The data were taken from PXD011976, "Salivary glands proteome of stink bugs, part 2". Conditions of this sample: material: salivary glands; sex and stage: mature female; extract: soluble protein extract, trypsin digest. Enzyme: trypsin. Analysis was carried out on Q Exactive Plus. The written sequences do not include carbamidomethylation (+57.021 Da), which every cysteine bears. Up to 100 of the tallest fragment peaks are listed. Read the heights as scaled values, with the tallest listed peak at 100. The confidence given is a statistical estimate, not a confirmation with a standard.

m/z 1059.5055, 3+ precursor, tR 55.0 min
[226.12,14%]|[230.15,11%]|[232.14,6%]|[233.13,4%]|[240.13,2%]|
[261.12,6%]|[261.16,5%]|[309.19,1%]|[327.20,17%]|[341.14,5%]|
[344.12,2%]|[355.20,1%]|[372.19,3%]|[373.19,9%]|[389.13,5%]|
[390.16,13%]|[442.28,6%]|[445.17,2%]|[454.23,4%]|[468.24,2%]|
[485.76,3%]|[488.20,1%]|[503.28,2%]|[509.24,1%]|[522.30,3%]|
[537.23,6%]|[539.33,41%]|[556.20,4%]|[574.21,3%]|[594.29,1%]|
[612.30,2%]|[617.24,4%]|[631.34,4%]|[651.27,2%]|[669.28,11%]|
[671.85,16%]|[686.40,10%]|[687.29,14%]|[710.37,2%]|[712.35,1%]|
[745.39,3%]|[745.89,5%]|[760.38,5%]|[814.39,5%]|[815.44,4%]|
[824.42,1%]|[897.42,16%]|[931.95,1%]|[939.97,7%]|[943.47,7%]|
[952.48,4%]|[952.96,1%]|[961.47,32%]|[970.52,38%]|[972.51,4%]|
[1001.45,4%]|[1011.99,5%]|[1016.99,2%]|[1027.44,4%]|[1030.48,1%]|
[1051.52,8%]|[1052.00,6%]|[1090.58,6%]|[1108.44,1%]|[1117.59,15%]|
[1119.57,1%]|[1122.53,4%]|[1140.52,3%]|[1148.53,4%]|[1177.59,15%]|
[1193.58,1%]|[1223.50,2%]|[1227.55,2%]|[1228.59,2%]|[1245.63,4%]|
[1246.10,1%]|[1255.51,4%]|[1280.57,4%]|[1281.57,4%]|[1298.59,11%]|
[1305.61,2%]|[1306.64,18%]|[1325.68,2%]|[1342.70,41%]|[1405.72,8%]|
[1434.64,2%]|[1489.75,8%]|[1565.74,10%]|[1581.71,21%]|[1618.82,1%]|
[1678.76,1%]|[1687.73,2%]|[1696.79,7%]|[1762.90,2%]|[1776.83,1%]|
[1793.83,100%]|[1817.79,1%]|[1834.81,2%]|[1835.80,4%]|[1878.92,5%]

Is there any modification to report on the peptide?
No, there is none to report.

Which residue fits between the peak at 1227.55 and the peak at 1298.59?
The residue mass of alanine (A) is 71.04, which matches the gap of 71.04.

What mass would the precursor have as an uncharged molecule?
By the relation M = (m/z − 1.00728) × 3, M is 3175.495 Da.

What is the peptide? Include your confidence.
  GGGGDTELPNEISAPYEFPQFPIEQIENK (99%)

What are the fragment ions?
y2+ (261.16), int PNE (341.14), b5+ (344.12), y3-H2O+ (372.19), int FPQ (373.19), b6+ (445.17), int ELPN (454.23), int PIEQ (468.24), y8++ (485.76), y4+ (503.28), int PYEF (537.23), b7-H2O+ (556.20), b7+ (574.21), int PNEISA (612.30), y5+ (631.34), b8-H2O+ (669.28), y11++ (671.85), b8+ (687.29), int PIEQIE (710.37), y12++ (745.39), y6+ (760.38), y15++ (939.97), y8+ (970.52), b11+ (1027.44), y9+ (1117.59), b12+ (1140.52), b13+ (1227.55), y10+ (1245.63), b14-H2O+ (1280.57), b14-NH3+ (1281.57), b14+ (1298.59), y11-NH3+ (1325.68), y11+ (1342.70), y12+ (1489.75), y13+ (1618.82), b17+ (1687.73), b18-NH3+ (1817.79), b18+ (1834.81), b18+ isotope (1835.80), y15+ (1878.92)

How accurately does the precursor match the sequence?
Error -1.2 ppm vs. calculated m/z 1059.5068.

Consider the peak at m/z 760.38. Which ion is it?
m/z 760.38 represents y6+, namely the last 6 residues (EQIENK), charge 1+.